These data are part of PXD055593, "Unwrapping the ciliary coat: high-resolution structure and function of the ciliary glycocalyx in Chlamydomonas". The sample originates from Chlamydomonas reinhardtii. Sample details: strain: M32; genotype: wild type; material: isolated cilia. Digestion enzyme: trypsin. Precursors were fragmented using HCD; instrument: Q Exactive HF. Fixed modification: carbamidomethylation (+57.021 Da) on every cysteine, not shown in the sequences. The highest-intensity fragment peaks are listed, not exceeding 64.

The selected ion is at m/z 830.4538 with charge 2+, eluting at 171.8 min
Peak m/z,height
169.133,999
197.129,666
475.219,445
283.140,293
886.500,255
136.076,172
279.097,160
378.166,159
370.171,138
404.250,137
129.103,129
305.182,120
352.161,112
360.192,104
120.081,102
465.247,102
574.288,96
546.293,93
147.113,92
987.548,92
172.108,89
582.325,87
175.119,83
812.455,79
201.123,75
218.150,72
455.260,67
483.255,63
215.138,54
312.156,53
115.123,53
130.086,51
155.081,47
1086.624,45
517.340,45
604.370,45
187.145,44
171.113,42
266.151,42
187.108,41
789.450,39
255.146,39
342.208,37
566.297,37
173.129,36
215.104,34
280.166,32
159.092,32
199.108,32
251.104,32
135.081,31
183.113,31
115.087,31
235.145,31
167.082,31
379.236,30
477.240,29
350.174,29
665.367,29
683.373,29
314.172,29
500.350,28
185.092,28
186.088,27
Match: PVYDVVTPGQSIVSAK
Confidence: secure
Modifications: none; Elemental formula: C75H122N18O24; Mass error: +3.1 ppm; Intensity explained: 77%; Bonds covered: 13 of 15; Specificity: one end was not made by the enzyme; Order not shown by the fragments: P1-V2, G9-Q10
Annotated peaks: 147.113 is y1 | 218.150 is y2 | 305.182 is y3 | 404.250 is y4 | 517.340 is y5 | 604.370 is y6 | 789.450 is y8 | 886.500 is y9 | 987.548 is y10 | 1086.624 is y11 | 197.129 is b2 | 360.192 is b3 | 475.219 is b4 | 574.288 is b5 | 129.103 is y1-H2O | 130.086 is y1-NH3 | 201.123 is y2-NH3 | 169.133 is a2 | 546.293 is a5 | 155.081 is internal PG | 171.113 is internal TP-CO | 186.088 is internal GQ | 187.108 is internal VS | 199.108 is internal TP | 215.104 is internal DV | 251.104 is internal YD-CO | 279.097 is internal YD | 283.140 is internal PGQ | 314.172 is internal DVV | 370.171 is internal PGQS | 378.166 is internal VYD | 483.255 is internal PGQSI | 582.325 is internal PGQSIV | 136.076 is imm(Y)